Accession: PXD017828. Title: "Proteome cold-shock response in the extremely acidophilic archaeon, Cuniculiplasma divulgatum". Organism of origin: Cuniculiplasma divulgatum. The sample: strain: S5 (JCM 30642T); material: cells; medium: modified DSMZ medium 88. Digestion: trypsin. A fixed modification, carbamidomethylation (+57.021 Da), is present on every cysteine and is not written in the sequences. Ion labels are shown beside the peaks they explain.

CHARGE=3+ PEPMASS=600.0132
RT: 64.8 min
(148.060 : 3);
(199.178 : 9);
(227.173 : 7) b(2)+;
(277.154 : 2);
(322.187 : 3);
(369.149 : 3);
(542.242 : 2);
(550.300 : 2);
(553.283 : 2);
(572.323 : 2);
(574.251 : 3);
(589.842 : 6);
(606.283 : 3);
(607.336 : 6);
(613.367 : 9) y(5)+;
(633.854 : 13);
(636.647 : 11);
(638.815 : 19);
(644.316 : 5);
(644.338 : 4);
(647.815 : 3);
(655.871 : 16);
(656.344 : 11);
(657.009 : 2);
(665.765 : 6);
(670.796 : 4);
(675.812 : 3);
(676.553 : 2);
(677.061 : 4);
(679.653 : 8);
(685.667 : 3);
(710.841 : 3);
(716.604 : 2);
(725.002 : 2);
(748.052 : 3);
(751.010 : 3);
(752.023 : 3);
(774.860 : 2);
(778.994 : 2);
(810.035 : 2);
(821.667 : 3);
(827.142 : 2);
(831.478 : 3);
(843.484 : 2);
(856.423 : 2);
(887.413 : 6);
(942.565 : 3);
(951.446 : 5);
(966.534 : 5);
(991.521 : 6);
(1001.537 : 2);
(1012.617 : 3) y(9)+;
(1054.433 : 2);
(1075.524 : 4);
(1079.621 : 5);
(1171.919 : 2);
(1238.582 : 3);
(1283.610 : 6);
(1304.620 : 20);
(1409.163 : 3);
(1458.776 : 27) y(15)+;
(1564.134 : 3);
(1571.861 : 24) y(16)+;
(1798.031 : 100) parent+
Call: LLIGGGSGMASLKPLIDR (confidence 90%)
PTMs: none
Matched intensity: 38%
Bond coverage: 4 of 17
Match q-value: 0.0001
Neutral mass: 1797.018 Da
Order not shown by the fragments: G4-M9, A10-K13, P14-R18